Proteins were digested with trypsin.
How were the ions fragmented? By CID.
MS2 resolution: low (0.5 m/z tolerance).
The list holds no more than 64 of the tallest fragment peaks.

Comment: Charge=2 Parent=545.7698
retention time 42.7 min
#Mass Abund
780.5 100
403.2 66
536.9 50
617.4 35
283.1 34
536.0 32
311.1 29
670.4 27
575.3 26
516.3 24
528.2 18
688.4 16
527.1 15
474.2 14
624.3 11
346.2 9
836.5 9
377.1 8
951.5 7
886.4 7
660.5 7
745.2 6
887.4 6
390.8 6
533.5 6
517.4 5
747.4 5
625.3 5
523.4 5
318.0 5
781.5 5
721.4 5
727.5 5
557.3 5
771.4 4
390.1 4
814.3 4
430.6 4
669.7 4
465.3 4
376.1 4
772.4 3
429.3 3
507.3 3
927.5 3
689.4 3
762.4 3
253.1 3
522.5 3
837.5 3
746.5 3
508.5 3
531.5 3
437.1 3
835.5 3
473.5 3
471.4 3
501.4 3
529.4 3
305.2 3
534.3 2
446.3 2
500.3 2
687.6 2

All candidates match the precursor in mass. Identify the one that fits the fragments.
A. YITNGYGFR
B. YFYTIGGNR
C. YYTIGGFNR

Answer: B

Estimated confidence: 99%
Assignments:
y7: 780.5
y4: 403.2
precursor-H2O(2+): 536.9
y6: 617.4
a2: 283.1
b2: 311.1
b5-H2O: 670.4
b4: 575.3
y5: 516.3
b5: 688.4
b3: 474.2
y3: 346.2
y5+i: 517.4
y7+i: 781.5
b4-H2O: 557.3
y8: 927.5
b5+i: 689.4
y7-H2O: 762.4
a3: 446.3